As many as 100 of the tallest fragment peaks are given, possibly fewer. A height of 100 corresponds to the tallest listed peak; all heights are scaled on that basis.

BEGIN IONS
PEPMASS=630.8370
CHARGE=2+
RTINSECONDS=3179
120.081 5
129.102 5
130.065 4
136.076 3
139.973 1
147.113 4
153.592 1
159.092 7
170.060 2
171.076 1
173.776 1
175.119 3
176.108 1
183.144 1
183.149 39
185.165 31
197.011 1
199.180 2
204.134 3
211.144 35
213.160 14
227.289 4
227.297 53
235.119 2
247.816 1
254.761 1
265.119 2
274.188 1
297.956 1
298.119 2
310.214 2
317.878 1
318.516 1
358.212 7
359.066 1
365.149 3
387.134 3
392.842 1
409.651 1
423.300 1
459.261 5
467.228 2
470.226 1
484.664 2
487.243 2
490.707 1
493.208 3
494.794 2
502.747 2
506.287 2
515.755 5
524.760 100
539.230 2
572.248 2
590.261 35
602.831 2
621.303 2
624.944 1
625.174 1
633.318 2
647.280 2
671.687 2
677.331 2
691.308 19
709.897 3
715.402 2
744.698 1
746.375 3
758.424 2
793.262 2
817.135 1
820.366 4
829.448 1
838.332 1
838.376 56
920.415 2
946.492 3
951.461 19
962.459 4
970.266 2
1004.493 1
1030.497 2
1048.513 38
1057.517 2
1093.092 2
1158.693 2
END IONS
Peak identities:
- y(1) +K, 147.11
- y(2) +G, 204.13
- y(4) +Q(deam)C(cam), 493.21
- y(5) +P, 590.26
- y(6) +T, 691.31
- y(7) +F, 838.38
- y(8) +L, 951.46
- y(9) +P, 1048.51
- y(9)++, 524.76
- b(2) +VI, 213.16
- b(3) +P, 310.21
- b(4) +L, 423.30
- y(1)-H2O, 129.10
- y(7)-H2O, 820.37
- y(8)-H2O++, 467.23
- y(9)-H2O, 1030.50
- y(9)-H2O++, 515.76
- a(2), 185.17
- internal-IP-CO, 183.15
- internal-IP, 211.14
- internal-PLF, 358.21
- internal-PQ(deam)C(cam), 387.13
- internal-PLFT, 459.26
- imm. F, 120.08
What it could be:
1. VIPLFTPQ(deam)C(cam)GK - good
Modifications: deamidation on Q8 and carbamidomethylation on C9
Molecular formula: C58H93N13O16S
Calculated mass: 1259.6584 Da
Precursor error: +0.8 ppm
Intensity explained: 72%
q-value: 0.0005
Measured neutral mass: 1259.659 Da
Order not shown by the fragments: V1-I2, Q8-C9

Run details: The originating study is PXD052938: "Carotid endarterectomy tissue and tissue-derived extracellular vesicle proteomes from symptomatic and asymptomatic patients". Sample from Homo sapiens. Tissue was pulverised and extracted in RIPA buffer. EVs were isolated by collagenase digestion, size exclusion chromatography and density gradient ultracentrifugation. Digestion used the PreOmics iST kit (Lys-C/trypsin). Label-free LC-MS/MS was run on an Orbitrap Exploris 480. Proteolysis: trypsin. Peptides were fragmented with HCD and the spectra were recorded on Orbitrap Exploris 480.